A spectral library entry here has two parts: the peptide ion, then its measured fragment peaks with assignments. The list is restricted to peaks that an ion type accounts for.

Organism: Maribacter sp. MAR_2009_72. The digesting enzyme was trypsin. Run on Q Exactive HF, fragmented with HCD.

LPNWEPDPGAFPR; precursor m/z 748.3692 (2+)
120.08 46 F immonium
159.09 13 W immonium
175.12 13 y1
183.15 10 a2
211.14 7 b2
212.10 16 internal PN
213.09 5 internal PD
272.17 6 y2
276.13 5 internal GAF
301.13 5 internal NW
325.19 6 b3
483.27 6 a4
511.27 5 b4
527.22 12 internal PNWE
640.31 10 b5
644.35 100 y6
691.83 6 y12++
856.43 42 y8
985.47 11 y9
1171.55 7 y10
1285.60 7 y11
Match probability: 99%